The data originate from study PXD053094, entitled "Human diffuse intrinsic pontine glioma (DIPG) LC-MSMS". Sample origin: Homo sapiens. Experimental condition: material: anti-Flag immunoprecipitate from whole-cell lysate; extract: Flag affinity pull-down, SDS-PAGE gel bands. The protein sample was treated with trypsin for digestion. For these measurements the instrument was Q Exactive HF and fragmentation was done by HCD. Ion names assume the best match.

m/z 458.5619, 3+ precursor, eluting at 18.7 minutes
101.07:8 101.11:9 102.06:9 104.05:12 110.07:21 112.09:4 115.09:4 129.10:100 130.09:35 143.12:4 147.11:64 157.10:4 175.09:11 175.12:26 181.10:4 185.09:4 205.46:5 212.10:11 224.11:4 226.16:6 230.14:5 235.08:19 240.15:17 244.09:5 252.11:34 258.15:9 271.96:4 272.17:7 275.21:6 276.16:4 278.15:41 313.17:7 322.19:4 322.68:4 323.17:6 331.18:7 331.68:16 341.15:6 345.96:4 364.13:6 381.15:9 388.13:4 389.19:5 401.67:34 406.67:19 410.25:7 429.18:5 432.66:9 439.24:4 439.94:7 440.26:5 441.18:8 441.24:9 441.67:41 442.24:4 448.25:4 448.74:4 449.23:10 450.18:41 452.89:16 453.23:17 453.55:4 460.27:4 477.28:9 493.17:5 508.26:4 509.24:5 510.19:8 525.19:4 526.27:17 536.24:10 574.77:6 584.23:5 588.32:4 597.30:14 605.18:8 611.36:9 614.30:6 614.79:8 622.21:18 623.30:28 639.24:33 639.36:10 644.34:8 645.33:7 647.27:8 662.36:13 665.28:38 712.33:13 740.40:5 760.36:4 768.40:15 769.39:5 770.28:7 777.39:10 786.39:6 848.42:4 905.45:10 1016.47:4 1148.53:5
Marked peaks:
147.11	y1 +K
275.21	y2 +K
477.28	y3 +W[+15.9949]
662.36	y5 +GQ
331.68	y5^2
777.39	y6 +D
389.19	y6^2
848.42	y7 +A
905.45	y8 +G
453.23	y8^2
1148.53	y10 +NE
574.77	y10^2
623.30	y11^2 +P
226.16	b2 +KP
526.27	b5 +NEG
597.30	b6 +A
712.33	b7 +D
614.30	b11^2
129.10	y1-H2O
130.09	y1-NH3
645.33	y5-NH3
760.36	y6-NH3
1016.47	y9-H2O
614.79	y11-NH3^2
322.19	b3-H2O
323.17	b3-NH3
508.26	b5-H2O
101.11	a1
452.89	precursor-NH3^3
244.09	internal GAD
341.15	internal PNE
584.23	internal PNEGAD
101.07	Q immonium
102.06	E immonium
Putative IDs:
1. KPNEGADGQW[+15.9949]KK	good, 90%
Molecular formula: C59H92N18O20
Protein match: SERPINE1 mRNA-binding protein 1 (SERBP1, Q8NC51)
Protein positions: 310-321
Neutral mass: 1372.664 Da
Order taken from the database: N3-E4, G8-Q9